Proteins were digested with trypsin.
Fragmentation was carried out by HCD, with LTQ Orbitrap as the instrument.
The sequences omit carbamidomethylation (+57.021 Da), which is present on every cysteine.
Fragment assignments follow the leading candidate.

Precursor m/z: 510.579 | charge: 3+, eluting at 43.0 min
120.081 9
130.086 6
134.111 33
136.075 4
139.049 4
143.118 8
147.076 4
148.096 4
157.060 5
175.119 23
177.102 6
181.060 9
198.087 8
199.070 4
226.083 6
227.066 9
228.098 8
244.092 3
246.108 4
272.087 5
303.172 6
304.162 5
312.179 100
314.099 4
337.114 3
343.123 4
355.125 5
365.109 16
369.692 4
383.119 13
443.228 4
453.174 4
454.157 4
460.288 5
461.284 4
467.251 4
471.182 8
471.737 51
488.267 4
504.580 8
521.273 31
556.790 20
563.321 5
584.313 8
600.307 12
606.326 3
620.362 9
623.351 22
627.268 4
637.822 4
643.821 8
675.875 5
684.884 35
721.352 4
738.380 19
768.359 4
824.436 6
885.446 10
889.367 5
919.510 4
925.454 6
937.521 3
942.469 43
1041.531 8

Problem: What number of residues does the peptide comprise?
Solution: 13 residues.

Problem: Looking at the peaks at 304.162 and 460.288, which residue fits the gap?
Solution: Subtraction gives 156.126, which matches the residue mass of lysine (K) with dimethylation (156.126).

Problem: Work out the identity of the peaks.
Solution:
| m/z | ion |
|---|---|
| 175.119 | y1 +R |
| 304.162 | y2 +E |
| 460.288 | y3 +K(me2) |
| 623.351 | y4 +Y |
| 312.179 | y4++ |
| 738.380 | y5 +D |
| 369.692 | y5++ |
| 885.446 | y6 +F |
| 443.228 | y6++ |
| 942.469 | y7 +G |
| 471.737 | y7++ |
| 1041.531 | y8 +V |
| 521.273 | y8++ |
| 556.790 | y9++ +A |
| 600.307 | y10++ +S |
| 643.821 | y11++ +S |
| 244.092 | b2 +QD |
| 606.326 | y4-NH3 |
| 303.172 | y4-H2O++ |
| 721.352 | y5-NH3 |
| 226.083 | b2-H2O |
| 227.066 | b2-NH3 |
| 314.099 | b3-NH3 |
| 471.182 | b5-H2O |
| 627.268 | b7-H2O |
| 889.367 | b9-H2O |
| 504.580 | precursor-H2O+++ |
| 228.098 | internal SSA-H2O |
| 246.108 | internal SSA |
| 120.081 | imm F |
| 136.075 | imm Y |

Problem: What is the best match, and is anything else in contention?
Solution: QDSSAVGFDYK(me2)ER [highly likely, 90%]

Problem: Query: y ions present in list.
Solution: y1, y2, y3, y4, y5, y6, y7, y8, y9, y10 and y11.

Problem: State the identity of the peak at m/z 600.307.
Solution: Assignment for m/z 600.307: y10++, i.e. the last 10 residues (SAVGFDYKER), charge 2+.

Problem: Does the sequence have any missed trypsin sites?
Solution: It has none.

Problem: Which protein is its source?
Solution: Src substrate cortactin (Cttn, Q60598), residues 280 to 292.